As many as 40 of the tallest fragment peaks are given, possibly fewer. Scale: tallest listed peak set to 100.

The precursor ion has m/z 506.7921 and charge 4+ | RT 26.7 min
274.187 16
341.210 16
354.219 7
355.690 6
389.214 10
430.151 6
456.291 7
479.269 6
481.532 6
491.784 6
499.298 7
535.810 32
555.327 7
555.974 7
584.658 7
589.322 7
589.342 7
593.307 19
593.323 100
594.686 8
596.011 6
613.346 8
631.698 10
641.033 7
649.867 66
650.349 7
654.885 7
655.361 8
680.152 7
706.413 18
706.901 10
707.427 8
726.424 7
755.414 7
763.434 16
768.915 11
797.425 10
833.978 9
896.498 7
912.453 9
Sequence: NKGAKNILDVARQLNDVR
Match probability: 0.90
Molecular formula: C85H150N30O27
Precursor error: +5.2 ppm
Intensity explained: 53%
Bonds covered: 7 of 17
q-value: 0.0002
Protein: Porphobilinogen deaminase (Hmbs, P22907)
Precursor neutral mass: 2023.139 Da
Labelled peaks:
ion	m/z
y2	274.187
y3	389.214
b5	499.298
y9(2+)	535.810
y10(2+)	593.323
b6	613.346
y11(2+)	649.867
y12(2+)	706.413
b7	726.424
y13(2+)	763.434

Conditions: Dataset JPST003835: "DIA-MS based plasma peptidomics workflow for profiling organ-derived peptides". The sample was taken from Mus musculus. Sample details: material: liver; extract: endogenous peptide extract. Enzyme field: none; sample not digested. The instrument used was timsTOF HT.